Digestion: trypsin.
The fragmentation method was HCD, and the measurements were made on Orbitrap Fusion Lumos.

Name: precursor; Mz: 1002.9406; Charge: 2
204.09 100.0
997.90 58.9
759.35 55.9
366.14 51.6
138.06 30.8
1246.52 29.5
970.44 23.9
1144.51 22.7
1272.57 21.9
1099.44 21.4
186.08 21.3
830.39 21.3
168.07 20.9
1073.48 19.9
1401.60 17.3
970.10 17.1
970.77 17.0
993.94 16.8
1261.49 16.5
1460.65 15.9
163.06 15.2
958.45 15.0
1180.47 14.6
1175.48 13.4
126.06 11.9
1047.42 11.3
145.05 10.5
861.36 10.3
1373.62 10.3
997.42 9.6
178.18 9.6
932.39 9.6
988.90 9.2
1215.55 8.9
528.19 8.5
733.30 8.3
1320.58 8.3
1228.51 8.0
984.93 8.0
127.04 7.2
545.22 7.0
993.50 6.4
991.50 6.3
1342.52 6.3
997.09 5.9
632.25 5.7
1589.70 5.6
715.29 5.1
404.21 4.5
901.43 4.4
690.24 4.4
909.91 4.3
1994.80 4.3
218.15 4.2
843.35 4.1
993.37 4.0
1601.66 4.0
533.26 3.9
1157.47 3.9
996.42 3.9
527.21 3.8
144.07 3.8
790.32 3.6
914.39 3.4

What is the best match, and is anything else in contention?
GEASAESTGAADGAAPEEGEAK
Est. probability: 99%

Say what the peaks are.
218.15 -> y2, 404.21 -> y4, 527.21 -> b6-H2O, 533.26 -> y5, 545.22 -> b6, 632.25 -> b7, 715.29 -> b8-H2O, 733.30 -> b8, 759.35 -> y7, 790.32 -> b9, 830.39 -> y8, 843.35 -> b10-H2O, 861.36 -> b10, 901.43 -> y9, 909.91 -> y20(2+), 914.39 -> b11-H2O, 932.39 -> b11, 958.45 -> y10, 993.94 -> parent-H2O(2+), 1047.42 -> b12, 1073.48 -> y11, 1144.51 -> y12, 1157.47 -> b14-H2O, 1175.48 -> b14, 1215.55 -> y13, 1228.51 -> b15-H2O, 1246.52 -> b15, 1272.57 -> y14, 1373.62 -> y15, 1460.65 -> y16, 1589.70 -> y17, 1601.66 -> b18